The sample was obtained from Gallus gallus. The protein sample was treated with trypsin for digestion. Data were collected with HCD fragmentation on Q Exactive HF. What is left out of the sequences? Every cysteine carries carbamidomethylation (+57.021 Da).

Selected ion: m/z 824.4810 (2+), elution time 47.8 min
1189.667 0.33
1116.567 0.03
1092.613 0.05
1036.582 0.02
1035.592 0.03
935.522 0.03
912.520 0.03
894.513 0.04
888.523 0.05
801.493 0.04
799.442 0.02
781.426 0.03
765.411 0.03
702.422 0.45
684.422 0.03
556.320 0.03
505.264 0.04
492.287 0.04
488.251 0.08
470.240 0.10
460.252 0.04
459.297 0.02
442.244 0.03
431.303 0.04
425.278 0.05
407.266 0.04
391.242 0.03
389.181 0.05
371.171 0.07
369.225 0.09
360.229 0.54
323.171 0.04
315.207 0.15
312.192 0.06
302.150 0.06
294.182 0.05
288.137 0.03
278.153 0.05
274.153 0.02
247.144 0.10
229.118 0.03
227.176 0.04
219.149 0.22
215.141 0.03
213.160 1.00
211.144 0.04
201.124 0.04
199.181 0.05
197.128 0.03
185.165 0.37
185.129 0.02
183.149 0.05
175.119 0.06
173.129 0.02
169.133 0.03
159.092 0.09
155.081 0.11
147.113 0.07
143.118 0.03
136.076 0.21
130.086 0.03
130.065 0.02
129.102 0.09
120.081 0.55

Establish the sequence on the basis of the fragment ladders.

The precursor has m/z 824.4810 and charge 2+, which gives a neutral mass of 1646.947 Da.

Reading from the C-terminal end, the y series starts at water plus a proton (19.018):
y1 147.113: +128.095 = K
y2 278.153: +131.040 = M
y3 391.242: +113.089 = L/I
y4 492.287: +101.045 = T
y6 702.422: +210.135 = a gap that could be L/I + P
y7 801.493: +99.071 = V
y8 888.523: +87.030 = S
y9 1035.592: +147.069 = F
y10 1092.613: +57.021 = G
y11 1189.667: +97.054 = P
From the last y ion to the whole peptide (MH+): 458.29 = a gap, not read here

With a proton (1.007) as the starting point, the b ladder from the N-terminus reads:
b2 213.160: +212.153 = a gap that could be L/I + V
b3 360.229: +147.069 = F
b4 459.297: +99.068 = V

Sequence with mass gaps: [212.153]FVPGFSV[210.135]TLMK. I and L are not distinguished.

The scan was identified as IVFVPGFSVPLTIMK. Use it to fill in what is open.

212.153 = IV (calculated 212.152)
210.135 = PL (calculated 210.137)
The whole peptide comes to 1646.947 Da, against 1646.947 measured.

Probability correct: 99%
Peaks accounted for: 147.113 y1, 278.153 y2, 391.242 y3, 492.287 y4, 702.422 y6, 801.493 y7, 888.523 y8, 1035.592 y9, 1092.613 y10, 1189.667 y11, 213.160 b2, 360.229 b3, 459.297 b4, 129.102 y1-H2O, 130.086 y1-NH3, 185.165 a2, 431.303 a4, 155.081 PG internal, 169.133 VP-CO internal, 183.149 PL-CO internal, 197.128 VP internal, 211.144 PL internal, 215.141 LT internal, 219.149 VF-CO internal, 247.144 VF internal, 294.182 PLT-H2O internal, 302.150 PGF internal, 312.192 PLT internal, 389.181 PGFS internal, 425.278 PLTI internal, 488.251 PGFSV internal, 556.320 PLTIM internal, 120.081 immonium F